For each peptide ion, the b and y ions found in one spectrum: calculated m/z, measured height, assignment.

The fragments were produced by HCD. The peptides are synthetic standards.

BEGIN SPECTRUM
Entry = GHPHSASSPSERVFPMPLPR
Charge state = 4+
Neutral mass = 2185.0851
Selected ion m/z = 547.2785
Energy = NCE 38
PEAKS
175.119 [30] "y1+"
195.088 [61] "b2+"
215.103 [8] "b4++"
241.658 [3] "y4++"
258.619 [16] "b5++"
272.172 [28] "y2+"
294.138 [10] "b6++"
385.256 [4] "y3+"
429.199 [17] "b4+"
443.881 [3] "b13+++"
482.309 [100] "y4+"
516.231 [4] "b5+"
556.823 [12] "y9++"
613.349 [13] "y5+"
615.784 [4] "b12++"
621.345 [4] "y10++"
664.861 [20] "y11++"
710.402 [23] "y6+"
713.387 [67] "y12++"
738.853 [14] "b14++"
756.903 [16] "y13++"
787.379 [3] "b15++"
800.419 [28] "y14++"
835.938 [8] "y15++"
857.470 [14] "y7+"
879.454 [26] "y16++"
956.539 [7] "y8+"
END SPECTRUM

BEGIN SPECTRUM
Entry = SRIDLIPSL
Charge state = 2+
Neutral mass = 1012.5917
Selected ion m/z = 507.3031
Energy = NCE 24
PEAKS
132.102 [2] "y1+"
219.134 [2] "y2+"
244.140 [1] "b2+"
316.187 [72] "y3+"
349.713 [1] "b6++"
357.224 [1] "b3+"
398.240 [2] "b7++"
429.271 [1] "y4+"
441.756 [1] "b8++"
472.251 [1] "b4+"
585.336 [7] "b5+"
698.420 [100] "b6+"
770.466 [1] "y7+"
882.504 [5] "b8+"
END SPECTRUM

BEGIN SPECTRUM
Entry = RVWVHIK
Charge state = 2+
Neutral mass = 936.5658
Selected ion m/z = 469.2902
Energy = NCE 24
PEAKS
147.113 [46] "y1+"
260.197 [51] "y2+"
339.695 [100] "b5++"
396.237 [39] "b6++"
541.325 [20] "b4+"
678.383 [88] "b5+"
791.468 [28] "b6+"
END SPECTRUM

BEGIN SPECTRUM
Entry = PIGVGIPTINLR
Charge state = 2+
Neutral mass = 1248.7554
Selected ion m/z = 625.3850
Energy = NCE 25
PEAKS
175.119 [1] "y1+"
211.144 [20] "b2+"
268.166 [16] "b3+"
288.203 [1] "y2+"
357.219 [1] "y6++"
367.234 [23] "b4+"
402.246 [2] "y3+"
424.255 [14] "b5+"
515.330 [1] "y4+"
520.317 [1] "y10++"
537.340 [39] "b6+"
576.859 [2] "y11++"
616.378 [9] "y5+"
634.392 [1] "b7+"
713.430 [100] "y6+"
826.515 [7] "y7+"
848.524 [1] "b9+"
883.536 [48] "y8+"
982.604 [7] "y9+"
1039.626 [52] "y10+"
1075.651 [1] "b11+"
1152.710 [3] "y11+"
END SPECTRUM

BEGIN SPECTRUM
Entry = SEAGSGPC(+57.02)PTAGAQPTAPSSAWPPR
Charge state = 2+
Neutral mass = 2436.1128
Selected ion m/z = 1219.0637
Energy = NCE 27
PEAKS
175.119 [3] "y1+"
272.172 [5] "y2+"
369.224 [63] "y3+"
489.194 [3] "b6+"
555.304 [11] "y4+"
626.341 [4] "y5+"
713.373 [2] "y6+"
746.277 [9] "b8+"
846.429 [9] "y17++"
897.458 [62] "y8+"
944.378 [4] "b10+"
968.495 [12] "y9+"
974.970 [15] "y19++"
1003.481 [20] "y20++"
1015.415 [11] "b11+"
1046.997 [5] "y21++"
1069.542 [4] "y10+"
1072.436 [4] "b12+"
1075.508 [6] "y22++"
1111.026 [4] "y23++"
1143.474 [10] "b13+"
1166.595 [100] "y11+"
1271.532 [24] "b14+"
1294.654 [23] "y12+"
1365.691 [11] "y13+"
1422.712 [34] "y14+"
1493.750 [11] "y15+"
1540.670 [10] "b17+"
1594.797 [3] "y16+"
1691.850 [31] "y17+"
1948.933 [2] "y19+"
END SPECTRUM

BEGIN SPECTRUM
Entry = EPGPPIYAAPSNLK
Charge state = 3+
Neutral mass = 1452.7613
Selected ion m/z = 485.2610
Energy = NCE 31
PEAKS
147.113 [17] "y1+"
227.103 [14] "b2+"
260.197 [7] "y2+"
279.666 [11] "y5++"
284.124 [3] "b3+"
315.184 [5] "y6++"
381.177 [3] "b4+"
461.272 [14] "y4+"
478.230 [9] "b5+"
558.325 [100] "y5+"
591.314 [47] "b6+"
629.362 [43] "y6+"
700.399 [33] "y7+"
754.377 [29] "b7+"
825.414 [21] "b8+"
863.462 [17] "y8+"
END SPECTRUM

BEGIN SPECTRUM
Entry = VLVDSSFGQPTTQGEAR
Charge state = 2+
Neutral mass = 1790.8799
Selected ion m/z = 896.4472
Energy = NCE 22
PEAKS
175.119 [3] "y1+"
213.160 [12] "b2+"
246.156 [5] "y2+"
312.228 [4] "b3+"
375.199 [1] "y3+"
427.255 [6] "b4+"
432.220 [12] "y4+"
514.287 [4] "b5+"
560.279 [6] "y5+"
596.291 [1] "y11++"
601.319 [5] "b6+"
639.807 [1] "y12++"
661.326 [6] "y6+"
683.323 [2] "y13++"
740.837 [4] "y14++"
748.388 [8] "b7+"
762.374 [2] "y7+"
790.371 [14] "y15++"
805.409 [5] "b8+"
846.913 [2] "y16++"
859.427 [100] "y8+"
933.468 [34] "b9+"
987.485 [9] "y9+"
1030.520 [1] "b10+"
1044.507 [28] "y10+"
1131.568 [2] "b11+"
1191.575 [12] "y11+"
1232.616 [1] "b12+"
1278.607 [7] "y12+"
1360.674 [2] "b13+"
1365.639 [6] "y13+"
1417.696 [1] "b14+"
1480.666 [7] "y14+"
1546.738 [1] "b15+"
1579.735 [2] "y15+"
1617.776 [1] "b16+"
END SPECTRUM